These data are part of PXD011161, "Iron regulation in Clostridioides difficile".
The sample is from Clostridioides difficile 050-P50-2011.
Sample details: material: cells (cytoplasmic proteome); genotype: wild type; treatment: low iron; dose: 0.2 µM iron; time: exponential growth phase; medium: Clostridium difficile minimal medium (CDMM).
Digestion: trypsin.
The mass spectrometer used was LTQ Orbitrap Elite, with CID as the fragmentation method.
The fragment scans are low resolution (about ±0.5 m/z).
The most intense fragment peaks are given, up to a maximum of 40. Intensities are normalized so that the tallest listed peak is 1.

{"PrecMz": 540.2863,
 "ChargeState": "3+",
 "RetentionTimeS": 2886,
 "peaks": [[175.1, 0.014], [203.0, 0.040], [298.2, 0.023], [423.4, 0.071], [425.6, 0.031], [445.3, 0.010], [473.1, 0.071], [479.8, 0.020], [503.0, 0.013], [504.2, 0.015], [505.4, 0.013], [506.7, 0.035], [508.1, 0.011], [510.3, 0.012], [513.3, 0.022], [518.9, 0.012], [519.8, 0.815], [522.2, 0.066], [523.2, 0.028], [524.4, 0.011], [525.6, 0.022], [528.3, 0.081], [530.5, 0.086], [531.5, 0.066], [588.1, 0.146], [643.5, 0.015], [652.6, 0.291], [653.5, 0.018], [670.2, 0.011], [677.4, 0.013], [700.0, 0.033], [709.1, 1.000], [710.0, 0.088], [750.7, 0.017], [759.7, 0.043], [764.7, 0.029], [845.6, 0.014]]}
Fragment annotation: [(203.0, "b2"), (298.2, "b3-H2O"), (423.4, "y7 2+"), (473.1, "y12 3+"), (479.8, "y8 2+"), (506.7, "y13 3+"), (519.8, "b10-H2O 2+"), (530.5, "y9 2+"), (588.1, "y10 2+"), (652.6, "y11 2+"), (700.0, "y12-H2O 2+"), (709.1, "y12 2+"), (759.7, "y13 2+")]
Likeliest peptide: TTLEDTLPGKLM(+15.99)QR, probability 0.98
Mods: oxidation on M12
Cleavages seen: 7 of 13
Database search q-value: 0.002
Observed mass: 1617.837 Da
Order taken from the database: P8-R14